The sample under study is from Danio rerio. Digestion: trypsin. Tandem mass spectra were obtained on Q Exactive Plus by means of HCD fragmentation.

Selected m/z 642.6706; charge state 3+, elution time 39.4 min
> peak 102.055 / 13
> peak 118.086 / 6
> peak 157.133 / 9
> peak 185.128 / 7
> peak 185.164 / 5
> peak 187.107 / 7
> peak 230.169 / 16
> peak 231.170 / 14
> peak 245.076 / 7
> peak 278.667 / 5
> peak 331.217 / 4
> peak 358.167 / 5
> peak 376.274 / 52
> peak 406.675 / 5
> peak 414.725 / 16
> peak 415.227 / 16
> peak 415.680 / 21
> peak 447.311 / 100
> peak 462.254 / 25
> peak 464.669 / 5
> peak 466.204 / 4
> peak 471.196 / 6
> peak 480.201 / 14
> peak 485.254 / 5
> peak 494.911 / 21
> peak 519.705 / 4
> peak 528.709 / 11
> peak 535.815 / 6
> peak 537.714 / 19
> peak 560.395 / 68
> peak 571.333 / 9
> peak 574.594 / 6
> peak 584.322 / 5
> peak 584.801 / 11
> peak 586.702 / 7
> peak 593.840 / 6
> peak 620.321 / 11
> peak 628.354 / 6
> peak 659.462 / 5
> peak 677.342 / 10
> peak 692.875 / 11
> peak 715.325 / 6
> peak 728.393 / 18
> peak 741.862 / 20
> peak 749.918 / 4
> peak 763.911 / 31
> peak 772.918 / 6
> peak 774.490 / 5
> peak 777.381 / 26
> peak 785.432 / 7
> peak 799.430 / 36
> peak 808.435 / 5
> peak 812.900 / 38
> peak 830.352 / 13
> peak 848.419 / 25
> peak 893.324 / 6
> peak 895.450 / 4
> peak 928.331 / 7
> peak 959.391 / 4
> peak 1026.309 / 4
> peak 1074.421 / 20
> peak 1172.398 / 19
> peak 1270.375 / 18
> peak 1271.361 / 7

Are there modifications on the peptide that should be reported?
Yes. The peptide carries the following: a TMT 6/10/11-plex tag on the N-terminus, phosphorylation on S3 and a TMT 6/10/11-plex tag on K6.

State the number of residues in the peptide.
Residue count: 14.

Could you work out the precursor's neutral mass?
From (m/z − 1.00728) × 3 we get 1924.990 Da.

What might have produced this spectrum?
(tmt)-GES(ph)VEK(tmt)ANEAAALV, very strong

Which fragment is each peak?
812.900 = b11^2, 799.430 = b12-H3PO4^2, 763.911 = b11-H3PO4^2, 777.381 = b10^2, 848.419 = b12^2, 741.862 = b9^2, 728.393 = b10-H3PO4^2, 230.169 = cleaved tag, 231.170 = y2, 102.055 = Imm-E, 620.321 = b7^2, 692.875 = b9-H3PO4^2, 584.801 = b6^2, 677.342 = b8^2, 571.333 = b7-H3PO4^2, 118.086 = y1, 628.354 = b8-H3PO4^2, 535.815 = b6-H3PO4^2, 584.322 = b4-H3PO4, 485.254 = b3-H3PO4

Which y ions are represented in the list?
y1 and y2.

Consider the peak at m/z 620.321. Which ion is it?
m/z 620.321 is assigned as b7^2, that is, the first 7 residues (GESVEKA), charge 2+.

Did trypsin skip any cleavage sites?
Missed cleavages: 1; C-terminal to K6.

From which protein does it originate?
Drebrin-like b (dbnlb, F1QIB3), residues 270 to 283.